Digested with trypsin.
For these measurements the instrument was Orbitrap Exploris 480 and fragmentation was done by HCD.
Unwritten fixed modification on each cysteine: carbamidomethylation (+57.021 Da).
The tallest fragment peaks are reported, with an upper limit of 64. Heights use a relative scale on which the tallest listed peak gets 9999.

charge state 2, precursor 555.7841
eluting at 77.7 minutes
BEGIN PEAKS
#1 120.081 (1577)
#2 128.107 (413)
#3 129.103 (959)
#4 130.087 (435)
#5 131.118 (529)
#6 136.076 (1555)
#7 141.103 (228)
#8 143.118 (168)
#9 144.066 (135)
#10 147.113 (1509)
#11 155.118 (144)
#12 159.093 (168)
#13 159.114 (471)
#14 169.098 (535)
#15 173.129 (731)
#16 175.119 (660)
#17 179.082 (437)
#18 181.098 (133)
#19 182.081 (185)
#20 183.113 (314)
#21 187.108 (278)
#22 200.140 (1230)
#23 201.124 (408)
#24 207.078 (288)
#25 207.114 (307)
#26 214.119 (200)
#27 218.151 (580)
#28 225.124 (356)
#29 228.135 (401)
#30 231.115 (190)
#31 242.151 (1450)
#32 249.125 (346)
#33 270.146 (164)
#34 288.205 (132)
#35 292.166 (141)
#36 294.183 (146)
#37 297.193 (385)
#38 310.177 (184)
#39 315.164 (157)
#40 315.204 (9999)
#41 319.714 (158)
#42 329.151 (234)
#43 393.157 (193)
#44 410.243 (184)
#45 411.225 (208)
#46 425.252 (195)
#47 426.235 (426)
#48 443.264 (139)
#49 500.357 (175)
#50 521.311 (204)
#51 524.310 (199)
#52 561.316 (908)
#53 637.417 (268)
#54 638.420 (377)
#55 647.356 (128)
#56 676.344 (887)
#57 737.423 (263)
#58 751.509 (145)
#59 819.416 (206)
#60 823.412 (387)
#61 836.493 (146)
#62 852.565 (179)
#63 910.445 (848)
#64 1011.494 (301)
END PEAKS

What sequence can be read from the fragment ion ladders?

For the precursor at m/z 555.7841 in charge state 2+, the neutral mass is 1109.554 Da.

The y series goes from the C-terminus, and its starting value is water plus a proton (19.018):
y1 175.119: +156.101 = R
y2 288.205: +113.086 = L/I
y4 561.316: +273.111 = a gap that could be C(+57.02) + L/I, or S + W
y5 676.344: +115.028 = a gap consistent with D
y6 823.412: +147.068 = F
y7 910.445: +87.033 = S
y8 1011.494: +101.049 = T
MH+ exceeds the last y ion by 99.07, corresponding to V

Together the steps give VTSF[115.028 Da][273.111 Da]LR, with each open stretch written as its mass. L is written for L/I.

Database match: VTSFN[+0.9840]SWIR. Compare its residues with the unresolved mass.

115.028: N[+0.9840], 115.027 by calculation
273.111: SW, 273.111 by calculation
The whole peptide comes to 1109.551 Da, against 1109.554 measured.

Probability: 0.99
Marked peaks: imm(F) at 120.081, imm(W) at 159.093, a2 at 173.129, y1 at 175.119, b2-H2O at 183.113, b2 at 201.124, b3-H2O at 270.146, y2 at 288.205, y4 at 561.316, y5 at 676.344, y6 at 823.412, y7 at 910.445, y8 at 1011.494